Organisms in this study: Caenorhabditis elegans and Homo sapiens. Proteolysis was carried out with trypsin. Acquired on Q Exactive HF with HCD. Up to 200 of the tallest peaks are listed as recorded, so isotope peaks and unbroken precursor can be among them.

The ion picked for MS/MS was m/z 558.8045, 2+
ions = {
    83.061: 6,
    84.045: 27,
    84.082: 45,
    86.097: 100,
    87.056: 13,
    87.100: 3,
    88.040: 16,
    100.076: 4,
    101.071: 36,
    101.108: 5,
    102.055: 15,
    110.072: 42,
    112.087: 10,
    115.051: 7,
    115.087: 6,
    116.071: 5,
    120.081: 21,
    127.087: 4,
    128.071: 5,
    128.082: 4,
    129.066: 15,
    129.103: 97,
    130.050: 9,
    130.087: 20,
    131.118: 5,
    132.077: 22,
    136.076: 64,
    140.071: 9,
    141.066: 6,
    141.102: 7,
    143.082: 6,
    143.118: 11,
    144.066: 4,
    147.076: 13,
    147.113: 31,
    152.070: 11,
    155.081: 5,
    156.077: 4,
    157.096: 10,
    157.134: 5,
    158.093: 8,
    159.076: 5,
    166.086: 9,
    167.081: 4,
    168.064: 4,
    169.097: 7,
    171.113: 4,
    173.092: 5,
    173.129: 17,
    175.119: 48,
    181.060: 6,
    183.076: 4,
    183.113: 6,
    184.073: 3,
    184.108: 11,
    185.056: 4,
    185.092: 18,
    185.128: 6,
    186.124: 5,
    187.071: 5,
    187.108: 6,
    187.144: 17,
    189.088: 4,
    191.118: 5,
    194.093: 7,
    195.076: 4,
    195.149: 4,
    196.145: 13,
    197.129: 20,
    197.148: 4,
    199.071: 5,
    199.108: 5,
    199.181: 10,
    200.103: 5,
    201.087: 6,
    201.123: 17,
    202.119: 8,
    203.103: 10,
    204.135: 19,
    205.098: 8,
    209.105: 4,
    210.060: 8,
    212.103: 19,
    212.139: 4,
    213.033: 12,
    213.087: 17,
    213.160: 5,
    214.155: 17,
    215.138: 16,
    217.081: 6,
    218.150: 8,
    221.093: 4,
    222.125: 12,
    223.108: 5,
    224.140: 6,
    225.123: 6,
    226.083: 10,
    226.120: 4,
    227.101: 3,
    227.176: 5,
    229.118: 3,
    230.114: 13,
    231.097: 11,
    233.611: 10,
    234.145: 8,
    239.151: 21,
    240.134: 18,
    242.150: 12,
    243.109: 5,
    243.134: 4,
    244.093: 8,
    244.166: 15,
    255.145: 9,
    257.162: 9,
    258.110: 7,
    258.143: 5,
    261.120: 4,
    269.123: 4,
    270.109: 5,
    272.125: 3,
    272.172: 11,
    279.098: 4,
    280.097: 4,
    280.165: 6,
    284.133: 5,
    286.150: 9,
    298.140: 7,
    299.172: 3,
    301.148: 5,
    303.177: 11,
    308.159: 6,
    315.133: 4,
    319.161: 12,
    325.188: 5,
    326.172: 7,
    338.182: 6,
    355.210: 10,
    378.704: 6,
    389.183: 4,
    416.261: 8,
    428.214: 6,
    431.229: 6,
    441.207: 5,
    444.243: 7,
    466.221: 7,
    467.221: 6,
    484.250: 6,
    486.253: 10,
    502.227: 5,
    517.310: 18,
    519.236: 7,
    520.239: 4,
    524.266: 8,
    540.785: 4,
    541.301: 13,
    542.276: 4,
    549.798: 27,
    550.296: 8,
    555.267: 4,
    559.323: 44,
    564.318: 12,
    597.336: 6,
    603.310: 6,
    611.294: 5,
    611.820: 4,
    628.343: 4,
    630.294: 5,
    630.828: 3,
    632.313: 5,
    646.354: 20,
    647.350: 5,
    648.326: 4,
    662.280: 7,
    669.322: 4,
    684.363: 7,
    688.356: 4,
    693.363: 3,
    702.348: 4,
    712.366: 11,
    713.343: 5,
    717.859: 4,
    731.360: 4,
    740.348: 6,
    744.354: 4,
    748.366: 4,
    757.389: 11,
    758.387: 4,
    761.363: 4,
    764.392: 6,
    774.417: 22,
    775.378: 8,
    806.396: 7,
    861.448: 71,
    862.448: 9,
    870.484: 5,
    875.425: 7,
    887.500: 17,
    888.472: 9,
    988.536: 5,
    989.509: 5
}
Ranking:
#1 QTLQETIQR	secure
Precursor mass error: +0.9 ppm | Matched intensity: 24% | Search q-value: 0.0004 | Precursor neutral mass: 1115.594 Da | Residues the ladder does not order: none
Ion assignments: [(84.045, "imm. E-H2O"), (86.097, "imm. L/I"), (87.100, "imm. L/I M+1"), (101.071, "a1"), (102.055, "imm. E"), (112.087, "imm. R-NH3"), (158.093, "y1-NH3"), (175.119, "y1"), (202.119, "a2"), (212.103, "b2-H2O"), (213.087, "b2-NH3"), (230.114, "b2"), (286.150, "y2-NH3"), (303.177, "y2"), (325.188, "b3-H2O"), (326.172, "b3-NH3"), (378.704, "y6-H2O++"), (416.261, "y3"), (486.253, "y8-NH3++"), (517.310, "y4"), (549.798, "parent-H2O++"), (550.296, "parent-H2O++ M+1"), (628.343, "y5-H2O"), (646.354, "y5"), (757.389, "y6-NH3"), (758.387, "y6-NH3 M+1"), (774.417, "y6"), (870.484, "y7-NH3"), (887.500, "y7"), (988.536, "y8")]